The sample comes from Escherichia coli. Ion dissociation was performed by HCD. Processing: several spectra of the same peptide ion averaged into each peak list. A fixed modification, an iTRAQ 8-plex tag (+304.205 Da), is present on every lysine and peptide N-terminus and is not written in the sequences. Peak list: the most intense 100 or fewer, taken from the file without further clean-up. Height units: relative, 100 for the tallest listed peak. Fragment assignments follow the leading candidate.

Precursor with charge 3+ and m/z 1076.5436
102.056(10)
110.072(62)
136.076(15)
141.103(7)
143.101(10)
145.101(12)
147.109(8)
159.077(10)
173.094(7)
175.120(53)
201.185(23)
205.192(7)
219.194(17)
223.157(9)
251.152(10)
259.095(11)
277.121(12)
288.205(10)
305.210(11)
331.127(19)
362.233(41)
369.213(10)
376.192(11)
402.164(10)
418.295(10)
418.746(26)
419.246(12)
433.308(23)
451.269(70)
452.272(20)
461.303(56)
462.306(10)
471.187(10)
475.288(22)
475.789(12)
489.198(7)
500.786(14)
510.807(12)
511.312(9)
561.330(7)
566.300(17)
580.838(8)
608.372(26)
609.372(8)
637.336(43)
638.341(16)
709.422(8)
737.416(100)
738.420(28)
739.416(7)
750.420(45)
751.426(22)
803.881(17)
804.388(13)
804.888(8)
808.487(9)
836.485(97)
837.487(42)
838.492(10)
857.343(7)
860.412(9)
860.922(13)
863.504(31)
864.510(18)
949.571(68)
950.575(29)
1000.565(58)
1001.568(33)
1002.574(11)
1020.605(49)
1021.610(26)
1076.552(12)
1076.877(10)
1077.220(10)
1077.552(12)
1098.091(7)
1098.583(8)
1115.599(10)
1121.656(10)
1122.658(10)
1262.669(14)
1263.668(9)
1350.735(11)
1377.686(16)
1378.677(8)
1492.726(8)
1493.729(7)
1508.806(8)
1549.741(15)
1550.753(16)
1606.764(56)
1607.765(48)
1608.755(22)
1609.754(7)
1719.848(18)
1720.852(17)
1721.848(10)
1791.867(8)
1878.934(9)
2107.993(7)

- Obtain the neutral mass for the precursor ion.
  (m/z − 1.00728) × 3 = 3226.609 Da.

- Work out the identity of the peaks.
  102.056 [imm(E)]; 110.072 [imm(H)]; 136.076 [imm(Y)]; 145.101 [AT-CO internal]; 159.077 [TG internal]; 173.094 [AT internal]; 175.120 [y1+]; 223.157 [HL-CO internal]; 251.152 [HL internal]; 277.121 [FE internal]; 288.205 [y2+]; 305.210 [whole tag]; 331.127 [TGGD internal]; 362.233 [b1+]; 376.192 [VFE internal]; 433.308 [a2+]; 451.269 [y3+]; 452.272 [y3+ isotope]; 461.303 [b2+]; 462.306 [b2+ isotope]; 500.786 [y8++]; 566.300 [y4+]; 608.372 [b3+]; 609.372 [b3+ isotope]; 637.336 [y5+]; 638.341 [y5+ isotope]; 709.422 [a4+]; 737.416 [b4+]; 738.420 [b4+ isotope]; 739.416 [b4+ 2nd isotope]; 750.420 [y6+]; 751.426 [y6+ isotope]; 803.881 [y14++]; 804.388 [y14++ isotope]; 804.888 [y14++ 2nd isotope]; 808.487 [a5+]; 836.485 [b5+]; 837.487 [b5+ isotope]; 838.492 [b5+ 2nd isotope]; 860.412 [y15++]; 860.922 [y15++ isotope]; 863.504 [y7+]; 864.510 [y7+ isotope]; 949.571 [b6+]; 950.575 [b6+ isotope]; 1000.565 [y8+]; 1001.568 [y8+ isotope]; 1002.574 [y8+ 2nd isotope]; 1020.605 [b7+]; 1021.610 [b7+ isotope]; 1076.552 [p+++]; 1076.877 [p+++ isotope]; 1077.220 [p+++ 2nd isotope]; 1077.552 [p+++ 3rd isotope]; 1115.599 [y9+]; 1121.656 [b8+]; 1122.658 [b8+ isotope]; 1262.669 [y10+]; 1263.668 [y10+ isotope]; 1350.735 [b11+]; 1377.686 [y11+]; 1378.677 [y11+ isotope]; 1492.726 [y12+]; 1493.729 [y12+ isotope]; 1508.806 [b13+]; 1549.741 [y13+]; 1550.753 [y13+ isotope]; 1606.764 [y14+]; 1607.765 [y14+ isotope]; 1608.755 [y14+ 2nd isotope]; 1609.754 [y14+ 3rd isotope]; 1719.848 [y15+]; 1720.852 [y15+ isotope]; 1721.848 [y15+ 2nd isotope]

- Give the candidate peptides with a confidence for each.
  GVFEVLATGGDSALGGDDFDHLLADYIR
P(correct): 99%

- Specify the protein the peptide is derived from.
  Chaperone protein HscA (hscA, P0A6Z1), residues 223 to 250.

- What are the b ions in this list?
  b1, b2, b3, b4, b5, b6, b7, b8, b11 and b13.

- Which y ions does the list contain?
  y1, y2, y3, y4, y5, y6, y7, y8, y9, y10, y11, y12, y13, y14 and y15.

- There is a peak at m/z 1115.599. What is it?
  Ion y9+ is the peak at m/z 1115.599: the last 9 residues (DHLLADYIR), charge 1+.